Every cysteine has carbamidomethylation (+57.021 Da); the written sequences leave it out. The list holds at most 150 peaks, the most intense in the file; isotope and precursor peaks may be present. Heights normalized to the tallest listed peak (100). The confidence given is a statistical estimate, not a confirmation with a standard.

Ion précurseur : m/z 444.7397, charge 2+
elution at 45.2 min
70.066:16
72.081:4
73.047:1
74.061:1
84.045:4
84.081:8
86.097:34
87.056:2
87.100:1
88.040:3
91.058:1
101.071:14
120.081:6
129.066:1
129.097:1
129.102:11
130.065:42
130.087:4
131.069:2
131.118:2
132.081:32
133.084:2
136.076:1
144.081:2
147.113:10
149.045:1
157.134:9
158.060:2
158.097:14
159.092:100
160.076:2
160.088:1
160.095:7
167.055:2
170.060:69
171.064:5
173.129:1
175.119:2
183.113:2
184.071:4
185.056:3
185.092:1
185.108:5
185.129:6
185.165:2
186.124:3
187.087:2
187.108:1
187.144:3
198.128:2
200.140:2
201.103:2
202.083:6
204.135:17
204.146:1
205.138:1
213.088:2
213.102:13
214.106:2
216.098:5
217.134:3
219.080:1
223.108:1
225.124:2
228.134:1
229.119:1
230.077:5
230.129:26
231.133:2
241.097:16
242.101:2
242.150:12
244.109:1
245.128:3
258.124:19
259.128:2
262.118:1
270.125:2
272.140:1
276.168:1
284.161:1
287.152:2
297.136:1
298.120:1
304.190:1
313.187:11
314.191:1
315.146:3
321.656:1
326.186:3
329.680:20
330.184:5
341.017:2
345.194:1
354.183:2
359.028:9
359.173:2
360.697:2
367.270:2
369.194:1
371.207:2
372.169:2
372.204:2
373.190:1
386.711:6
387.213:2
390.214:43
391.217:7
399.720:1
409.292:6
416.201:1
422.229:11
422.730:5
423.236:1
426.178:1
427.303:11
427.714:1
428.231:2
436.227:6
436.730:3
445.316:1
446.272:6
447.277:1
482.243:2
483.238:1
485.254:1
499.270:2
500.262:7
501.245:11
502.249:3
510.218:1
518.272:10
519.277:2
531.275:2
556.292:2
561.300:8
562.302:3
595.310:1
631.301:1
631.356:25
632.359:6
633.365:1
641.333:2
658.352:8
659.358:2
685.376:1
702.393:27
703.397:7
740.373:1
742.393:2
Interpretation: WALQWGK (firm, 99%)
Modifications: none; Formula: C44H61N11O9; Mass error: -0.6 ppm; Matched intensity: 51%; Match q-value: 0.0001
Fragment assignments: imm W = 159.092 | y3 = 390.214 | imm L/I = 86.097 | y6 = 702.393 | a2 = 230.129 | y5 = 631.356 | b2 = 258.124 | y2 = 204.135 | imm Q = 101.071 | LQ internal = 242.150 | ALQ internal = 313.187 | y4-NH3 = 501.245 | y1-H2O = 129.102 | y4 = 518.272 | y1 = 147.113 | AL-CO internal = 157.134 | imm K-NH3 = 84.081 | imm W isotope = 160.095 | y6 isotope = 703.397 | y3 isotope = 391.217 | y4-H2O = 500.262 | y5 isotope = 632.359 | AL internal = 185.129 | prec-NH3++ = 436.227 | y1-NH3 = 130.087 | imm Q-NH3 = 84.045 | QW internal = 315.146 | y2-H2O = 186.124 | y4-NH3 isotope = 502.249 | prec-NH3++ isotope = 436.730 | b3 = 371.207 | a2 isotope = 231.133 | y4 isotope = 519.277 | b4 = 499.270 | QWG internal = 372.169 | LQW internal = 428.231 | QW-CO internal = 287.152 | b2 isotope = 259.128 | b4-NH3 = 482.243 | y3-H2O = 372.204 | y3-NH3 = 373.190 | imm L/I isotope = 87.100 | LQWG internal = 485.254 | ALQ internal isotope = 314.191 | y5 2nd isotope = 633.365 | WG internal = 244.109 | y2-NH3 = 187.108 | y2 isotope = 205.138

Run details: The sample material stems from Synechocystis sp. PCC 6803 substr. GT-I. Recorded for this sample: strain: PCC 6803 substrain GT-I; material: cells; medium: BG-11; setting: turbidostat photobioreactor, artificial day-night light regime, 7% CO2. Enzyme used for proteolysis: trypsin. Measured on Q Exactive HF (HCD).